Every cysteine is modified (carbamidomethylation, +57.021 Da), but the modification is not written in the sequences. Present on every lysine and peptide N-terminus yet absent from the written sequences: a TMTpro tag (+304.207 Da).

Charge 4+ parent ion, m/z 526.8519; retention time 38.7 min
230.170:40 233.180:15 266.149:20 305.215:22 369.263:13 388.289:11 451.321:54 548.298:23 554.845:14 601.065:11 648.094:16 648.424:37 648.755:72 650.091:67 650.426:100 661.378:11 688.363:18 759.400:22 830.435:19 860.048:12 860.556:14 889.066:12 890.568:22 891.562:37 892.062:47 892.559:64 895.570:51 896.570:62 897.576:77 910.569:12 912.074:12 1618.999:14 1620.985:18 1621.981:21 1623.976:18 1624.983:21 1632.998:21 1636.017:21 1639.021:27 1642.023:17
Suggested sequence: KIEELKK
Chance of being right: 45%
Alternatives: KLEEKLK (20%); KLEEIKK (20%)
Precursor neutral mass: 2103.378 Da
Peak labels (best match): {"y_1": 451.321, "cleaved tag": 305.215, "b_4^2": 554.845, "b_1^2": 369.263}

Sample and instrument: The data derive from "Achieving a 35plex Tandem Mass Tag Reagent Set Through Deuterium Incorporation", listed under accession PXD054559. Source species: Homo sapiens. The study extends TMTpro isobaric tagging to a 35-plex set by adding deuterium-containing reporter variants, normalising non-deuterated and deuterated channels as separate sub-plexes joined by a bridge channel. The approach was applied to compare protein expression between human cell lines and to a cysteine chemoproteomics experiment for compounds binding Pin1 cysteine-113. The sample: material: cells. The proteins had been digested by trypsin. The data were collected using HCD fragmentation.